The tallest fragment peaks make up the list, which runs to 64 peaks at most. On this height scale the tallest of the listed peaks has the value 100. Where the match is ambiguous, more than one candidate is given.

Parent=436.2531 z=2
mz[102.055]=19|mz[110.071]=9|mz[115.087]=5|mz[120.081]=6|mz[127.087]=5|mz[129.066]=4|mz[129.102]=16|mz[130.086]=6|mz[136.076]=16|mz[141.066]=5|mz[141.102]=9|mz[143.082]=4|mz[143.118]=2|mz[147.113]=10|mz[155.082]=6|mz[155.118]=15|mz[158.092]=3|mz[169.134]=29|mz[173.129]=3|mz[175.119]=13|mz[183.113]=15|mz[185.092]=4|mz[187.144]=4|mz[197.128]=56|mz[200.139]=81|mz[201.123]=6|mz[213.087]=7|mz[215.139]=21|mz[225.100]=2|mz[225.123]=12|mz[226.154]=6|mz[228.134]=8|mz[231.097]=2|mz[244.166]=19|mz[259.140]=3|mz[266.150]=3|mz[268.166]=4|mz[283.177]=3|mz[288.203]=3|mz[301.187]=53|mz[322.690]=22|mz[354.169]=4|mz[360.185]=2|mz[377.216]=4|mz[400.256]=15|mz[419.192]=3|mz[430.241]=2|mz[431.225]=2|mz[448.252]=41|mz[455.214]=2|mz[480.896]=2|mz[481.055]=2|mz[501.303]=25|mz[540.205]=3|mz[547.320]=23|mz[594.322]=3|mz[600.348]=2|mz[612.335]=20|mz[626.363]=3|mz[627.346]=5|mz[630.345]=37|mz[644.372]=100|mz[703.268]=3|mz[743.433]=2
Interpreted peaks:
644.372,y5
200.139,a2
322.690,y5 2+
102.055,imm. E
175.119,y1
228.134,b2
627.346,y5-NH3
288.203,y2
266.150,y4 2+
626.363,y5-H2O
158.092,y1-NH3
743.433,y6
Candidate sequences:
1) QVLENLR | 0.95
Monoisotopic mass: 870.4923 Da
Precursor error: -0.8 ppm
Matched intensity: 32%
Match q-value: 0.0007
Residues whose order the peaks leave open: E4-N5

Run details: The sample material stems from Drosophila melanogaster. Proteolysis was carried out with trypsin. For these measurements the instrument was Q Exactive and fragmentation was done by HCD.